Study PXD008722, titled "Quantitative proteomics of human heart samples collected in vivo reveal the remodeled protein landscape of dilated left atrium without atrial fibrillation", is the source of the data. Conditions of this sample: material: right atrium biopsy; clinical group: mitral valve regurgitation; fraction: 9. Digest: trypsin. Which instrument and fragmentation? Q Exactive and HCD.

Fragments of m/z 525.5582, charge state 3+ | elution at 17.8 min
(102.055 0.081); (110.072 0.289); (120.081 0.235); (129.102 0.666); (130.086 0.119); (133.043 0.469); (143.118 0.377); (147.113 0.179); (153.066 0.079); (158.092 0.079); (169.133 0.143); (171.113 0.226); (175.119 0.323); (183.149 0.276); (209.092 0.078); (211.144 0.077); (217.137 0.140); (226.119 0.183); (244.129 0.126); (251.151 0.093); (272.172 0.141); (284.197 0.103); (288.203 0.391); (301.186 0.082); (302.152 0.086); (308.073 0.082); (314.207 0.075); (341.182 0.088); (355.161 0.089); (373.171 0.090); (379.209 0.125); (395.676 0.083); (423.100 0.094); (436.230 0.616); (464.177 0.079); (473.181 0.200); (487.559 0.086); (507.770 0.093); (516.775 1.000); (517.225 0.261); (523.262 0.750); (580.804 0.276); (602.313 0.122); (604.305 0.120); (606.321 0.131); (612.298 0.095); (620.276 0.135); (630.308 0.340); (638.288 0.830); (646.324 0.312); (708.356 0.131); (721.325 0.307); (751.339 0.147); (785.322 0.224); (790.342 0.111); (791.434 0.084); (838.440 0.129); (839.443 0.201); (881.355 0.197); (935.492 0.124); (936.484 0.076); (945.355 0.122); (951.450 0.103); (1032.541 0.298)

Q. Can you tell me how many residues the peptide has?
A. The peptide is 14 residues long.

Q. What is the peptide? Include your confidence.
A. DKESGIC(cam)M(ox)DSGGFR - 99%

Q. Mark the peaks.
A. 102.055: Imm-E; 120.081: Imm-F; 133.043: Imm-C(cam); 143.118: internal-GI-CO; 158.092: y1-NH3; 171.113: internal-GI; 175.119: y1; 226.119: b2-H2O; 244.129: b2; 308.073: internal-C(cam)M(ox); 355.161: b3-H2O; 373.171: b3; 379.209: y3; 395.676: b7 2+; 423.100: internal-C(cam)M(ox)D; 436.230: y4; 464.177: y8-H2O 2+; 473.181: y8 2+; 517.225: b5; 523.262: y5; 602.313: a6; 612.298: b6-H2O; 620.276: y6-H2O; 630.308: b6; 638.288: y6; 721.325: y7-CH4SO; 785.322: y7; 790.342: b7; 881.355: y8-CH4SO; 945.355: y8

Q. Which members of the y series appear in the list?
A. y1, y3, y4, y5, y6, y7 and y8.

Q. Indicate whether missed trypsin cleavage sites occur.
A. 1 skipped, after K2.

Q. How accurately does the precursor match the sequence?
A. The computed m/z is 525.5573; the error is therefore +1.7 ppm.